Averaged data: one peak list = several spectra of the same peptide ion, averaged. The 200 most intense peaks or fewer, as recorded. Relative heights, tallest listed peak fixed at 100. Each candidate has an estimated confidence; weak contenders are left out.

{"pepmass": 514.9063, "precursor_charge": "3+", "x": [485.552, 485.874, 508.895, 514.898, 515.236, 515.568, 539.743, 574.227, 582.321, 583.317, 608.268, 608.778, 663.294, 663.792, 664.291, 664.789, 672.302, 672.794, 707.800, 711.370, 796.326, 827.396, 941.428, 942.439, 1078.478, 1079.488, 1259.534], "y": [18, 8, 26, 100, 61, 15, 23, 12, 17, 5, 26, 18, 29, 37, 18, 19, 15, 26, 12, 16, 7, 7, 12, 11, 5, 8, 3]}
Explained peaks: parent-H2O^3 508.895; parent^3 514.898; parent^3 M+1 515.236; parent^3 M+2 515.568; y9^2 539.743; y5 582.321; y5 M+1 583.317; y10^2 608.268; y10^2 M+1 608.778; y11-H2O^2 663.294; y11-NH3^2 663.792; y11-NH3^2 M+1 664.291; y11-NH3^2 M+2 664.789; y11^2 672.302; y6 711.370; y8 941.428; y8 M+1 942.439; y9 1078.478; b11 1259.534
Rank 1: AQQHHDDEGQLHK (99%)
Molecular formula: C63H95N23O23
Matched intensity: 83%

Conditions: The sample derives from Zea mays. Fragmentation | CID.